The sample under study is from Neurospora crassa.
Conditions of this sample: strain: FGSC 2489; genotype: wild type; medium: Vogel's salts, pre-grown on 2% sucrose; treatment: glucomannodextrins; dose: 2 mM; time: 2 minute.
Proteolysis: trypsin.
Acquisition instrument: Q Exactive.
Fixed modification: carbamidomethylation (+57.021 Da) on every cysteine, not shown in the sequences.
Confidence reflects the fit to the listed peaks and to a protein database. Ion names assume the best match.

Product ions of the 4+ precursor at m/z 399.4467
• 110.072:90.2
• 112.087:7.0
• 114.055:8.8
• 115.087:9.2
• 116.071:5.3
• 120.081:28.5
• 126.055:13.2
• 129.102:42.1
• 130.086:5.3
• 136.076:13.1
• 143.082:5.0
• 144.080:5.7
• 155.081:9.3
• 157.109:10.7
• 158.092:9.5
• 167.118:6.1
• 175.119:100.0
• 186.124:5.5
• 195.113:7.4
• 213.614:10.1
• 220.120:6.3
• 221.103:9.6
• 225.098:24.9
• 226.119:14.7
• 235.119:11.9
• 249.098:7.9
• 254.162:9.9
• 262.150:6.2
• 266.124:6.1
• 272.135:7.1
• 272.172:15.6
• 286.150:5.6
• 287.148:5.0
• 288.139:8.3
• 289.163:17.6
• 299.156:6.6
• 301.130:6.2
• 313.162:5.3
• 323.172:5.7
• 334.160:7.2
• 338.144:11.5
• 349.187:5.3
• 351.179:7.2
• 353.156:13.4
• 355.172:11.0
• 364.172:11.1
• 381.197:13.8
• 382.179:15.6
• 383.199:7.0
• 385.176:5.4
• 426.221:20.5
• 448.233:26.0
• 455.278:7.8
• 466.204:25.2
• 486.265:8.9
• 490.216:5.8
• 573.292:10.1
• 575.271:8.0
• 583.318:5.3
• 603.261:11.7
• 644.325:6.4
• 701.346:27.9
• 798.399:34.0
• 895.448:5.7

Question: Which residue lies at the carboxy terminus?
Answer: R = arginine.

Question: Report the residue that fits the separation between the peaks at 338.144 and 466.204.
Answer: Gap 128.060: glutamine (Q), residue mass 128.059.

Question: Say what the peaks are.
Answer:
y1+: 175.119
y2+: 289.163
y3+: 426.221
y3++: 213.614
y4+: 573.292
y4++: 287.148
y5+: 644.325
y6+: 701.346
y6++: 351.179
y7+: 798.399
y8+: 895.448
y8++: 448.233
y8+++: 299.156
b1+: 114.055
b3+: 338.144
b4+: 466.204
b5+: 603.261
y1-H2O+: 157.109
y1-NH3+: 158.092
y2-NH3+: 272.135
a5+: 575.271
int. PG: 155.081
int. PP-CO: 167.118
int. PP: 195.113
int. SH: 225.098
int. PGA: 226.119
int. HP: 235.119
int. HQ: 266.124
int. PPGA: 323.172
int. PPPG: 349.187
int. SHQ: 353.156
int. SHQH: 490.216
Imm-H: 110.072
Imm-R-NH3: 112.087
Imm-F: 120.081

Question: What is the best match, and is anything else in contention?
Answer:
1. [Acetyl]-ASHQHPPPGAFHNR, 0.99

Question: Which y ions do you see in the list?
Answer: y1, y2, y3, y4, y5, y6, y7 and y8.